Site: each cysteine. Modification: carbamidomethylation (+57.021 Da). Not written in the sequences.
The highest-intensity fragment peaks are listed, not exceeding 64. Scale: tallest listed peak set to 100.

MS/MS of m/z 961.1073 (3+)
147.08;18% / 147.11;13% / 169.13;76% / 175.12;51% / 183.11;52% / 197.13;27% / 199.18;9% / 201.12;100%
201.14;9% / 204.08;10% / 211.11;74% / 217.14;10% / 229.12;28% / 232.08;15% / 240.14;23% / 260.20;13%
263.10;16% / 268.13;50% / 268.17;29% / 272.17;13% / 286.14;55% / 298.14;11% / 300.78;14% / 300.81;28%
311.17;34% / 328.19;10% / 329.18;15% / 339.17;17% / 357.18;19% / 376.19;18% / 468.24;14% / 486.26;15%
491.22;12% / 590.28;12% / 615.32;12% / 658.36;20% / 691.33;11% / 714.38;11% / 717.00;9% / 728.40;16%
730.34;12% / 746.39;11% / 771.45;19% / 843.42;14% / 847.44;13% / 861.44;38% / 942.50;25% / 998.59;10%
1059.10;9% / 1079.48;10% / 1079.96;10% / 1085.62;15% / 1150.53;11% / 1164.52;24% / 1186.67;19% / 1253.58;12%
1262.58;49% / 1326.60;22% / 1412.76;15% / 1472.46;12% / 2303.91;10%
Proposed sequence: ACGNM(+15.99)FGLM(+15.99)HGTCPETSGGLLICLPR
Match confidence: very likely
Other possibilities: none
Modifications: oxidation on M5 and oxidation on M9; Mass error: +5.2 ppm; Intensity explained: 14%; Bond coverage: 9 of 25; Protein's organism: Rattus norvegicus; Neutral mass: 2880.300 Da
Marked peaks: 175.12 [y1], 272.17 [y2], 658.36 [y5], 771.45 [y6], 998.59 [y9], 1085.62 [y10], 1186.67 [y11], 1412.76 [y13], 232.08 [b2], 204.08 [a2]

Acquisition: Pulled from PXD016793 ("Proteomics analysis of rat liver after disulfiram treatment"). Sampled organism(s): Rattus norvegicus. Sample details: strain: Sprague-Dawley; material: liver; treatment: none (standard diet alone); dose: 0 mg/kg body weight; medium: standard diet; time: 12 weeks. Proteins were subjected to digestion with trypsin. For these measurements the instrument was Q Exactive and fragmentation was done by HCD.